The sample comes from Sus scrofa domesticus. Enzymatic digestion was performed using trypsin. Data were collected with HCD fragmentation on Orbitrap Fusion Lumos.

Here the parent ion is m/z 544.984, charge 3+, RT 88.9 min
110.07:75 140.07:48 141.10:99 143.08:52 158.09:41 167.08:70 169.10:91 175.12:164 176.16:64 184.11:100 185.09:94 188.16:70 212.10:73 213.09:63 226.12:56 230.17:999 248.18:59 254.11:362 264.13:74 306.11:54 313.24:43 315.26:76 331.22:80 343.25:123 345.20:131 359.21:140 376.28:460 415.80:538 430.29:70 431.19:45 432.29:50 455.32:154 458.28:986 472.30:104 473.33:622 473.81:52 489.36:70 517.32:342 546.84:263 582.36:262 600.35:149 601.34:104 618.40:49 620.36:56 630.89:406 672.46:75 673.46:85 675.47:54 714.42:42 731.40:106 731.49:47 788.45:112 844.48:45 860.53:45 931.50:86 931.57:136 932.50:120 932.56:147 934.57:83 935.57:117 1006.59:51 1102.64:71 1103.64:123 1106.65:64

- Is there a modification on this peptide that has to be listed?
  Yes, specifically acetylation on the N-terminus, a TMT 6/10/11-plex tag on K8 and a TMT 6/10/11-plex tag on K10.

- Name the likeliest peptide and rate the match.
  (+42.01)-TQTPAFDK(+229.16)PK(+229.16) [very high]

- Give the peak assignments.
  230.17: cleaved tag; 254.11: b2-H2O; 376.28: y1; 415.80: y3(2+); 431.19: internal-PAFD; 455.32: y2-H2O; 473.33: y2; 546.84: y5(2+); 582.36: y6(2+); 620.36: internal-FDK(+229.16); 630.89: y7(2+); 788.45: internal-PAFDK(+229.16)

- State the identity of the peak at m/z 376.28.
  m/z 376.28 = y1; the last residue (K), charge 1+.

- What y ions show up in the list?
  y1, y2, y3, y5, y6 and y7.

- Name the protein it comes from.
  Adenosine deaminase (ADA, A0A0B8RW47), residues 2 to 11.

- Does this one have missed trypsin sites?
  There are none.